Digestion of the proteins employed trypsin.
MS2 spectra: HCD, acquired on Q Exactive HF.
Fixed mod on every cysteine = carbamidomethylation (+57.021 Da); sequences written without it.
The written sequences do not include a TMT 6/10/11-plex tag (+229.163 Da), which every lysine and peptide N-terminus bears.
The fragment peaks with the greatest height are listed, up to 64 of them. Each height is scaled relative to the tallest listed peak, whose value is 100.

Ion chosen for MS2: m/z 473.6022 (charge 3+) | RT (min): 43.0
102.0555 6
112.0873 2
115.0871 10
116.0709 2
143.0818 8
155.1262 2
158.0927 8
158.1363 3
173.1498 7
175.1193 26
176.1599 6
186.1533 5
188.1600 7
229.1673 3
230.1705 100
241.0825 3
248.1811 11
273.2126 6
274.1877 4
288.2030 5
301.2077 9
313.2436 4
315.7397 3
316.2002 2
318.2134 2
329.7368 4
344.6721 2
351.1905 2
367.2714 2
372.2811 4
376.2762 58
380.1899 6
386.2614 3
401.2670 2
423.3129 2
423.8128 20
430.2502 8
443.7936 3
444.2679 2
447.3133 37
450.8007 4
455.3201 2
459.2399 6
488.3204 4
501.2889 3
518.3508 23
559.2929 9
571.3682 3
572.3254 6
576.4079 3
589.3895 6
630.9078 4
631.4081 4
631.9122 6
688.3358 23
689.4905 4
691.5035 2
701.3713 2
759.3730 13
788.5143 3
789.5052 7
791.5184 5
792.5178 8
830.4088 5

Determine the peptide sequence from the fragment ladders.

Precursor record: m/z 473.6022 | charge 3+ | neutral mass 1417.785 Da.

y ladder (C-terminus first), start = water + proton (19.018):
y1 376.2762: +357.2584 = K(+229.16)
y2 447.3133: +71.0371 = A
y3 518.3508: +71.0375 = A
y4 589.3895: +71.0387 = A
Spacing between the final y ion and MH+: 829.40 = a gap that this step does not resolve

b series, read from the N-terminus, starting from a proton (1.007):
b1 301.2077: +300.2004 = A with the terminal +229.16
b2 430.2502: +129.0425 = E
b3 559.2929: +129.0427 = E
b4 688.3358: +129.0429 = E
b5 759.3730: +71.0372 = A
b6 830.4088: +71.0358 = A

Matched to AEEEAAAAAK, 1417.782 Da calc.

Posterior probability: 0.99
Annotated peaks: 376.2762 -> y1 +K | 447.3133 -> y2 +A | 518.3508 -> y3 +A | 589.3895 -> y4 +A | 301.2077 -> b1 +A | 430.2502 -> b2 +E | 559.2929 -> b3 +E | 688.3358 -> b4 +E | 759.3730 -> b5 +A | 830.4088 -> b6 +A | 273.2126 -> a1 | 102.0555 -> immonium E | 230.1705 -> tag ion